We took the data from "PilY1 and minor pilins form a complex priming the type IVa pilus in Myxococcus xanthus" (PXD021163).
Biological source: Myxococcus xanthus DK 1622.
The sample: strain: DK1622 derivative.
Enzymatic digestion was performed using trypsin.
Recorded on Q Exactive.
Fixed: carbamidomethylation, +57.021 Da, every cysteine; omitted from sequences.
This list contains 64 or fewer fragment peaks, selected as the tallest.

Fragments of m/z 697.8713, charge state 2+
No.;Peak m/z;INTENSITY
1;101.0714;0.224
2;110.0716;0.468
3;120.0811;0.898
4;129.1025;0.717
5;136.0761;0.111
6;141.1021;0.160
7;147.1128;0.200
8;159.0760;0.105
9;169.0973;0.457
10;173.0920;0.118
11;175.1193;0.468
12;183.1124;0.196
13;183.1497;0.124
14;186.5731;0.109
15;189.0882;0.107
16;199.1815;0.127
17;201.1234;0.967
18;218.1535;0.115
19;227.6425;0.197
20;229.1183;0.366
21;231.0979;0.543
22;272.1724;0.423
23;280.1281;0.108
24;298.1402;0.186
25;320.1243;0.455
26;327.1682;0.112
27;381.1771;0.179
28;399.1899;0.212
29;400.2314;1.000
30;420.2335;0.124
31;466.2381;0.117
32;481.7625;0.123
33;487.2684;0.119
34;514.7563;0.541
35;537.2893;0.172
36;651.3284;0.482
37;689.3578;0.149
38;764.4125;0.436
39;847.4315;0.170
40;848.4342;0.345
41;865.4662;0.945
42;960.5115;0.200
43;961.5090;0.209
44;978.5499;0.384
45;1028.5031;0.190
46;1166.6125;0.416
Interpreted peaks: {"y1": 175.1193, "y4": 400.2314, "y5": 537.2893, "y6": 651.3284, "y7": 764.4125, "y8": 865.4662, "y9": 978.5499, "y11": 1166.6125, "b2": 229.1183, "y8-NH3": 848.4342, "y9-NH3": 961.5090, "b3-H2O": 298.1402, "b4-H2O": 399.1899, "a2": 201.1234, "p-NH3++": 689.3578, "int. ST": 189.0882, "int. TLNH": 466.2381, "imm H": 110.0716}
Potential peptides:
1. EVSTLTLNHPGAR | 99%
Modified residues: none
Error: -2.4 ppm
Share of listed intensity explained: 51%
From protein: Polyketide synthase type I (MXAN_4526, Q1D3S9)
Taxon: Myxococcus xanthus
Observed mass: 1393.728 Da
Order not shown by the fragments: E1-V2, S3-T4, P10-A12